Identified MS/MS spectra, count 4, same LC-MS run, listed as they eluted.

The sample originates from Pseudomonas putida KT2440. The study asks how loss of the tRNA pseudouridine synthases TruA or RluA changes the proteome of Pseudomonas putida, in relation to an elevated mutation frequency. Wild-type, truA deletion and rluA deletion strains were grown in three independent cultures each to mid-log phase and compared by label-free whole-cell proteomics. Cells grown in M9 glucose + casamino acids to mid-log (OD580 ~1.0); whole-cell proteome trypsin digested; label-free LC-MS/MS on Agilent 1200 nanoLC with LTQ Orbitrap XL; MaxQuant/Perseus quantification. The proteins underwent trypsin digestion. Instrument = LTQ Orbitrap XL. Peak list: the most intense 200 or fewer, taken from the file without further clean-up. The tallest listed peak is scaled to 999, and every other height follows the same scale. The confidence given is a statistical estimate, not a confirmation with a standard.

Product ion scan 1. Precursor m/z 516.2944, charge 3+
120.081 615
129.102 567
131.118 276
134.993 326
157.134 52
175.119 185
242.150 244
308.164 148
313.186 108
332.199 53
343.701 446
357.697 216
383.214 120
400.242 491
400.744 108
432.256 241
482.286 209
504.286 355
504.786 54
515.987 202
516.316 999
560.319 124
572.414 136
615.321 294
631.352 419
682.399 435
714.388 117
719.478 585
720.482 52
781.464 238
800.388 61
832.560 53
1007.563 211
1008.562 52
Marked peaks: 175.119 y1 +R, 383.214 y3 +AH, 482.286 y4 +V, 682.399 y6 +SL, 781.464 y7 +V, 1007.563 y9 +PE, 504.286 y9 2+, 242.150 b2 +LQ, 313.186 b3 +A, 504.786 y9 2+ 13C, 1008.562 y9 13C
Match: LQAINPEVSLVAHR (confidence 99%)

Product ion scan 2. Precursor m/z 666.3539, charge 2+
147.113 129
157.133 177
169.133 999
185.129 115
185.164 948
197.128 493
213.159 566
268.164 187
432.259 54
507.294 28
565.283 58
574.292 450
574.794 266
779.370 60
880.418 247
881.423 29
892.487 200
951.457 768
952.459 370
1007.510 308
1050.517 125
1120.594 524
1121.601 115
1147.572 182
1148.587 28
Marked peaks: 147.113 y1 +K, 432.259 y3 +WV, 779.370 y6 +MTD, 880.418 y7 +T, 951.457 y8 +A, 1050.517 y9 +V, 1147.572 y10 +P, 574.292 y10 2+, 185.129 b2 +IA, 565.283 y10-H2O 2+, 157.133 a2, 268.164 internal-APV, 574.794 y10 2+ 13C, 881.423 y7 13C, 952.459 y8 13C
Match: IAPVATMTDWVK (confidence 99%)
Probably co-isolated: LVLDGNTINFVK (2+), giving 213.159 b2, 507.294 y4, 892.487 y8, 1007.510 y9, 1120.594 y10

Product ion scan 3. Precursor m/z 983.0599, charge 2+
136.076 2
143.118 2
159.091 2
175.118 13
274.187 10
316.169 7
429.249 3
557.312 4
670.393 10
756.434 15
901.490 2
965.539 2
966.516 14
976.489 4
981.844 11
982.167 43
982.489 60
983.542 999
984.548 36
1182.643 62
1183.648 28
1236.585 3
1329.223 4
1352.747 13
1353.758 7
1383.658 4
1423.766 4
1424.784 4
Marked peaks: 175.118 y1 +R, 756.434 y7, 1182.643 y11, 1352.747 y13 +GL, 316.169 b3 +MAL, 429.249 b4 +L, 670.393 b7 +LAG, 1183.648 y11 13C, 1353.758 y13 13C
Match: MALLLAGLPESIPGVTLNR (confidence 90%)

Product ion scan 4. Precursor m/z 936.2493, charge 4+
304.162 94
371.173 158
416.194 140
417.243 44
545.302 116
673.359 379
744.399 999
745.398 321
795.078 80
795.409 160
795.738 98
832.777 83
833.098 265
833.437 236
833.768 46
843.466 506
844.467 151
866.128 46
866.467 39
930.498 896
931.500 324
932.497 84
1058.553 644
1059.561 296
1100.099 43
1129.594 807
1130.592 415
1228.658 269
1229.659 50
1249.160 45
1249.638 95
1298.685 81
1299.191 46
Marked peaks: 304.162 y2 +ER, 417.243 y3 +L, 545.302 y4 +Q, 673.359 y5 +Q, 744.399 y6 +A, 843.466 y7 +V, 930.498 y8 +S, 1058.553 y9 +Q, 1129.594 y10 +A, 1228.658 y11 +V, 416.194 b4, 1249.160 b22-NH3 2+, 1298.685 b23-NH3 2+, 745.398 y6 13C, 844.467 y7 13C, 931.500 y8 13C, 932.497 y8 13C2, 1059.561 y9 13C, 1130.592 y10 13C, 1229.659 y11 13C, 1299.191 b23-NH3 2+ 13C
Match: QMGVPVHINIEEIRKPELDAMLVAQSVAQQLER (confidence 90%)